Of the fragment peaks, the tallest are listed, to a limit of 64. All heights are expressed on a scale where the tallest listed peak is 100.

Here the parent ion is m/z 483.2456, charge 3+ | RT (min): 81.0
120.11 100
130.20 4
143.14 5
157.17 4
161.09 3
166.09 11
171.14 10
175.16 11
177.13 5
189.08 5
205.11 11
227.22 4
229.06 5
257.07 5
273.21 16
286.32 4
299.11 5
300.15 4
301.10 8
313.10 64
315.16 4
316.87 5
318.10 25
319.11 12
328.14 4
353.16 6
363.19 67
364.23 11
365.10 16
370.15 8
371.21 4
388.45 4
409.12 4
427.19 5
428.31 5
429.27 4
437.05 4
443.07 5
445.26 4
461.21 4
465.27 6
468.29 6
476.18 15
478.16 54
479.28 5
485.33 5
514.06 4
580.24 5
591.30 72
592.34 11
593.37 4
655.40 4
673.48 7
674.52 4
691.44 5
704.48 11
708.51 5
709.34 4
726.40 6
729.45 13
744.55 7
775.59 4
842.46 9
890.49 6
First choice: STQGAIDAILDGMR, probability 0.99
Formula: C59H102N18O22S
Cleavages seen: 9 of 13
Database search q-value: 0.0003
Order not shown by the fragments: S1-T2, Q3-A5, G12-M13
Annotation:
175.16	y1
363.19	y3
478.16	y4
591.30	y5
704.48	y6
775.59	y7
388.45	y7++
890.49	y8
189.08	b2
445.26	b5
673.48	b7
744.55	b8
157.17	y1-H2O
171.14	b2-H2O
427.19	b5-H2O
161.09	a2
364.23	y3 13C
479.28	y4 13C
592.34	y5 13C

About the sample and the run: Sample: Methylorubrum extorquens PA1. The protease used was trypsin. Data were collected with HCD fragmentation on Orbitrap Fusion. The fragment scans are low resolution (about ±0.5 m/z).